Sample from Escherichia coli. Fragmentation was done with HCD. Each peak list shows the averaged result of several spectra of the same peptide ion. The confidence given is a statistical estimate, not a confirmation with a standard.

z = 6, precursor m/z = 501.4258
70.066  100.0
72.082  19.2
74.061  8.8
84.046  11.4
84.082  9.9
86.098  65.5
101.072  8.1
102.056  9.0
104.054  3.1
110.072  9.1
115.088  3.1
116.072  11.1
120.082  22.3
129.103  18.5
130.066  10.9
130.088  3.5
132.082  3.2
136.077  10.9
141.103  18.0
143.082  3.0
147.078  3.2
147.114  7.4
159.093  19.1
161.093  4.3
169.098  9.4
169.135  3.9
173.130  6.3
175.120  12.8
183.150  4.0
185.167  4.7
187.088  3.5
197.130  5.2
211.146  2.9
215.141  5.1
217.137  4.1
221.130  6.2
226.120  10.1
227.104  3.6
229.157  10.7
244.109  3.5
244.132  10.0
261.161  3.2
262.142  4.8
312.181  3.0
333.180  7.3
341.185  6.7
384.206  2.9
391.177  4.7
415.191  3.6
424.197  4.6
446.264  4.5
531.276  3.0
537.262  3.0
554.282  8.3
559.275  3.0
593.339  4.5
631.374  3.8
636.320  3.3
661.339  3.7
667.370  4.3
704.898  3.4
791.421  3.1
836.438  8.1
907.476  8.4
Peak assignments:
ion	m/z
imm L/I	86.10
imm F	120.08
imm V	72.08
imm W	159.09
y1	175.12
imm E-18	84.05
imm K-17	84.08
imm H	110.07
imm E	102.06
imm T	74.06
y4	554.28
a2	101.07
b9(2+)	424.20
y5	667.37
b9-18(2+)	415.19
y2	312.18
y4-17	537.26
Likeliest peptide: AGQAHSHASLGWETFTDKVISLINQHR (prob. 60%)